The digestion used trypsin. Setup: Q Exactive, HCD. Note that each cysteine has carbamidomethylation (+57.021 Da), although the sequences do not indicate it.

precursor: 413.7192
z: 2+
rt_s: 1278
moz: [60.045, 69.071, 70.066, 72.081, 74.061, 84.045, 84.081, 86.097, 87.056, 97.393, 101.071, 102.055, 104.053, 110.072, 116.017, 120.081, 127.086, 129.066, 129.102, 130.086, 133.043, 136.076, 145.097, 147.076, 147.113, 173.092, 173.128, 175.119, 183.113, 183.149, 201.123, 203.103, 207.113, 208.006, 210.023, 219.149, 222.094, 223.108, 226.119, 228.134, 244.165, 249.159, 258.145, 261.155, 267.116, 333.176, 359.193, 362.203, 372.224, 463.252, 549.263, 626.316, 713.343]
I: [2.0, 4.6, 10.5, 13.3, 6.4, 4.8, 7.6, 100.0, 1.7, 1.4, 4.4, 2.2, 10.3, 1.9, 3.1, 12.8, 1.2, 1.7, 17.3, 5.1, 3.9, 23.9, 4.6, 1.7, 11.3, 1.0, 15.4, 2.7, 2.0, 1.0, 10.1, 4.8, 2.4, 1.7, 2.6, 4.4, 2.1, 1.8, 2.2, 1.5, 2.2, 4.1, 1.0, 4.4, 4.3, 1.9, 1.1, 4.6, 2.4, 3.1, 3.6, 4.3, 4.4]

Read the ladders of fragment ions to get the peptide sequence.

The precursor sits at m/z 413.7192 with charge 2+, so the neutral mass is 825.424 Da.

The y ladder begins at 19.018 (water plus a proton) and is read from the C-terminus:
y1 147.113: +128.095 = K
y2 261.155: +114.042 = N
y3 362.203: +101.048 = T
y4 463.252: +101.049 = T
y5 626.316: +163.064 = Y
y6 713.343: +87.027 = S
Last y ion to whole peptide (MH+): 113.09 = L/I

Peptide matched to the spectrum: ISYTTNK, computed mass 825.423 Da. The mass differences alone cannot distinguish L from I.

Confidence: high
Interpreted peaks: {"60.045": "immonium S", "74.061": "immonium T", "84.081": "immonium K-NH3", "86.097": "immonium L/I", "87.056": "immonium N", "129.102": "y1-H2O", "130.086": "y1-NH3", "136.076": "immonium Y", "147.113": "y1", "173.128": "a2", "183.113": "b2-H2O", "201.123": "b2", "203.103": "internal TT", "261.155": "y2", "362.203": "y3", "463.252": "y4", "626.316": "y5", "713.343": "y6"}